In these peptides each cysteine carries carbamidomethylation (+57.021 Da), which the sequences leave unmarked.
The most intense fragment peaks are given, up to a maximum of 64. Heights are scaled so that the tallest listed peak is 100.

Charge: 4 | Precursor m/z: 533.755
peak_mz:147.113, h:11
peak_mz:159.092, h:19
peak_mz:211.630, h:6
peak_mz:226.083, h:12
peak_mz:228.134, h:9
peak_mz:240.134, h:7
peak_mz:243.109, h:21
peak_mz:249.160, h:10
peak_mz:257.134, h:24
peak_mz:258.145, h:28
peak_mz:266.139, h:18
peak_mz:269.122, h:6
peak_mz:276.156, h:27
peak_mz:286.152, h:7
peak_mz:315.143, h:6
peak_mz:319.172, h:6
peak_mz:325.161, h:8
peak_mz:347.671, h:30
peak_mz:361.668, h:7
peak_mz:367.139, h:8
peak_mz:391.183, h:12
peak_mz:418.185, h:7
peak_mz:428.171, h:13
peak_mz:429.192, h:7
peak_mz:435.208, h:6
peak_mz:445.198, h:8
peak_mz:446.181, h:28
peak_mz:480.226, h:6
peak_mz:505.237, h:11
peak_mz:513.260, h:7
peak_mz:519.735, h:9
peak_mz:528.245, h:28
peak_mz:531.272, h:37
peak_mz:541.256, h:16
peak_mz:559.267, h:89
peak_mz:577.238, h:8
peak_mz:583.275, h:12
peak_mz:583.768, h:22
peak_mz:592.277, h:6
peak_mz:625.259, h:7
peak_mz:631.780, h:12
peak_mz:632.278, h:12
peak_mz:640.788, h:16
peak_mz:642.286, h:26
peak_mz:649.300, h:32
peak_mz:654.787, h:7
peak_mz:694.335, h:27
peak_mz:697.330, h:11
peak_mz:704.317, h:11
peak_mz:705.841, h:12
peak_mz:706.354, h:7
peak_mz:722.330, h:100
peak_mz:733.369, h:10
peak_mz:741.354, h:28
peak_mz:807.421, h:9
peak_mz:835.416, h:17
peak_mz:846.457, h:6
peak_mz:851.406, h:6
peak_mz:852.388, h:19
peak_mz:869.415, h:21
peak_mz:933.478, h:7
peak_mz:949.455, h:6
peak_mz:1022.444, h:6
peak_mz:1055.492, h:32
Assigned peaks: y1 (147.113), y2 (276.156), y3 (391.183), y4 (528.245), y5 (642.286), y6 (741.354), y7 (869.415), y7²⁺ (435.208), y8 (1055.492), y9²⁺ (592.277), y10²⁺ (649.300), y11²⁺ (705.841), b2 (286.152), b3 (446.181), b4 (559.267), b5 (722.330), b5²⁺ (361.668), b6 (835.416), b7 (949.455), y2-H2O (258.145), y5-NH3 (625.259), y7-H2O (851.406), y7-NH3 (852.388), y8-NH3²⁺ (519.735), y9-H2O²⁺ (583.275), y9-NH3²⁺ (583.768), y10-NH3²⁺ (640.788), y11-NH3²⁺ (697.330), b2-NH3 (269.122), b3-H2O (428.171), b4-H2O (541.256), b5-H2O (704.317), a3 (418.185), a4 (531.272), a5 (694.335), a6 (807.421), IN internal (228.134), NQ internal (243.109), NHD internal (367.139), NQW internal (429.192), imm(W) (159.092)
Best match: ERCIYINQWQVNHDEK, very strong
Modifications: only the fixed ones | Formula: C92H138N28O29S | Monoisotopic mass: 2130.9905 Da | Intensity explained: 78% | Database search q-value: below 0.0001 | Protein match: Cytochrome P450 1A2 (Cyp1a2, P00186) | Protein's organism: Mus musculus | Measured neutral mass: 2130.991 Da | Residues whose order the peaks leave open: E1-R2

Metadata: Taxon: Mus musculus. Recorded for this sample: material: primary hepatocytes; genotype: liver-specific Cluh knockout. For digestion, trypsin was used. The fragmentation method was HCD, and the measurements were made on Q Exactive.